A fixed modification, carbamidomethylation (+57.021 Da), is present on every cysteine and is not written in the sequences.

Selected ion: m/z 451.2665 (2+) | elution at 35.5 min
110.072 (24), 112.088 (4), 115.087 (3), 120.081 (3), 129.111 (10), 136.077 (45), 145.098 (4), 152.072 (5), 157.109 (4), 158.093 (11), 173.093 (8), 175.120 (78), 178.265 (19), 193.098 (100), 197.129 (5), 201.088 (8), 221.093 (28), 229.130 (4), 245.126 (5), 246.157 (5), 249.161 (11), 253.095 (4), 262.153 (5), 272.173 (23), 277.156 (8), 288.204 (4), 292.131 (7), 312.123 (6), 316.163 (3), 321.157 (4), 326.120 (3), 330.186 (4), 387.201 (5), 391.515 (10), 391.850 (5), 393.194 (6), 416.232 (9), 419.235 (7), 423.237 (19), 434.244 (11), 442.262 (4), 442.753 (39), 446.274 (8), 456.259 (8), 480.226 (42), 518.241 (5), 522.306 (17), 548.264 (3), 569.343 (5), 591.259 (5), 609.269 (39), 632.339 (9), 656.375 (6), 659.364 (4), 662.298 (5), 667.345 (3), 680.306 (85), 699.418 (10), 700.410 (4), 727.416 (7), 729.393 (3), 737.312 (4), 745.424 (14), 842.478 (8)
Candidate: RLGEISAR (confidence 99%)
Modifications: none; Intensity explained: 25%; Backbone bonds with an ion: 6 of 7; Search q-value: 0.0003; From protein: Hypothetical conserved protein (RHE_CH02939, Q2K630); Species: Rhizobium etli; Residues the ladder does not order: G3-E4
Matched peaks:
immonium R-NH3 112.088
y1-H2O 157.109
y1-NH3 158.093
y1 175.120
y2-NH3 229.130
y2 246.157
y3-NH3 316.163
p-H2O²⁺ 442.262
p-NH3²⁺ 442.753
y4 446.274
b4 456.259
b5 569.343
y6 632.339
b6 656.375
a7 699.418
b7 727.416
y7 745.424

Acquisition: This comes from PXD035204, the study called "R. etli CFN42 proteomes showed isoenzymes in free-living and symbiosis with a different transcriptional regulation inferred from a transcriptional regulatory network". Sample origin: Rhizobium etli CFN 42. The proteins underwent trypsin digestion. The measurements used LTQ as the mass spectrometer and HCD for fragmentation.